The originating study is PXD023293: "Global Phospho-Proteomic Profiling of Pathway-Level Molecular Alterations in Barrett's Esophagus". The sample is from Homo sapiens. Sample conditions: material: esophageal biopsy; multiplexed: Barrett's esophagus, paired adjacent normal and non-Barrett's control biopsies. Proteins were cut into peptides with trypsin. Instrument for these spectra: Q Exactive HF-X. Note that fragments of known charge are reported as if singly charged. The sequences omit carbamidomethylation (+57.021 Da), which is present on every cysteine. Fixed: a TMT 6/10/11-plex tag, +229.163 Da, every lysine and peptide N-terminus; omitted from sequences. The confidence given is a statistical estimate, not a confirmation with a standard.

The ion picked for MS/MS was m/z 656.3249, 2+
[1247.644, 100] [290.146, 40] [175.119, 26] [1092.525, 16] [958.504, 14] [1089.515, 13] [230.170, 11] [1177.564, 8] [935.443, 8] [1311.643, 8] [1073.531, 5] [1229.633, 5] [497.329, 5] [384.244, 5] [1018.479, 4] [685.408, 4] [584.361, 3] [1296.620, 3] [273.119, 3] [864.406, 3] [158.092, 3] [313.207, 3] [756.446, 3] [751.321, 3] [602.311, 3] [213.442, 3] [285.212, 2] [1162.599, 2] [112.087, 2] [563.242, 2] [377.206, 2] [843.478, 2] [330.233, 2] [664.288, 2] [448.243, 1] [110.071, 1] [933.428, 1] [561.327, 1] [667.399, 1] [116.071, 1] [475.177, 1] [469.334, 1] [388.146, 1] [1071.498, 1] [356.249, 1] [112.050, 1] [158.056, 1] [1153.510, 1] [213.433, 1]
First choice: M[+15.9949]ALSTASDDR, 99%
Modified residues: oxidation on M1; Formula: C49[13C]4H91N14[15N]O21S; Matched intensity: 47%; Source protein: Glypican-1 (GPC1, P35052); Organism: Homo sapiens; Neutral mass: 1310.635 Da; Order not shown by the fragments: A6-D8
Peaks accounted for:
y1	175.119
y2	290.146
y5	563.242
y6	664.288
y7	751.321
y8	864.406
y9	935.443
b1	377.206
b2	448.243
b3	561.327
y1-NH3	158.092
y2-NH3	273.119
y3-NH3	388.146
y4-NH3	475.177
b2-CH4SO	384.244
b3-CH4SO	497.329
b4-CH4SO	584.361
b5-CH4SO	685.408
b6-CH4SO	756.446
b7-CH4SO	843.478
b8-CH4SO	958.504
b9-CH4SO	1073.531
precursor	1311.643
imm R-NH3	112.087
whole tag	230.170